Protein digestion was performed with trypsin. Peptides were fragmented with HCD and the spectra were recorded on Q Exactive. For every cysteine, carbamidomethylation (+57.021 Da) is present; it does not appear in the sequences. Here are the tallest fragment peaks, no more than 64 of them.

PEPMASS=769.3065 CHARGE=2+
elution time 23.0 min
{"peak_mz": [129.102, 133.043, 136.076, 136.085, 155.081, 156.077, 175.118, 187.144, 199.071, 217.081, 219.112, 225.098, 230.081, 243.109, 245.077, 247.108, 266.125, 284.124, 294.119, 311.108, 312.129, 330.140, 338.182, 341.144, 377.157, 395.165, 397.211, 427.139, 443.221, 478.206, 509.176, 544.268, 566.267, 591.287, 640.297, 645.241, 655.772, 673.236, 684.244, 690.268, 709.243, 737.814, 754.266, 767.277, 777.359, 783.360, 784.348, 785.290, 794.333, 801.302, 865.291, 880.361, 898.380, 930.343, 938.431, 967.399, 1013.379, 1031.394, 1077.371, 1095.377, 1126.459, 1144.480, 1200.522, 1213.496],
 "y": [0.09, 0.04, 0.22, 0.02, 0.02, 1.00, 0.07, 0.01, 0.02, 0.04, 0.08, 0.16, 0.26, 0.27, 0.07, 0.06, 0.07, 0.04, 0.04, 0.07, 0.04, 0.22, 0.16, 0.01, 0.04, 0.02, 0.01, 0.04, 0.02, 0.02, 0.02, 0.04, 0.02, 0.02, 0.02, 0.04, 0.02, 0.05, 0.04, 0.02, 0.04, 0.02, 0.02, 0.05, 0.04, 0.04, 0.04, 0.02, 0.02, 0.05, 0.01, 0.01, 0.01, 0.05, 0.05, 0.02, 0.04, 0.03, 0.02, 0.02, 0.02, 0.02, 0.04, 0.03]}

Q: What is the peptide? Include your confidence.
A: YM[Oxidation]CEHQETISSH [0.99]

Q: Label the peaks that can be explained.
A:
133.043  imm(C(cam))
136.076  imm(Y)
156.077  y1
225.098  y2-18
243.109  y2
247.108  b2-64
266.125  int. HQ
311.108  b2
312.129  y3-18
330.140  y3
377.157  int. EHQ-18
395.165  int. EHQ
427.139  int. CEH
443.221  y4
544.268  y5
673.236  b5-64
783.360  y7-18
784.348  y7-17
801.302  b6-64
865.291  b6
930.343  b7-64
938.431  y8
1077.371  b8-18
1095.377  b8

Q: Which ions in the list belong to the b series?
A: b2, b6 and b8.

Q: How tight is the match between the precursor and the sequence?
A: The computed m/z is 769.3059; the error is therefore +0.7 ppm.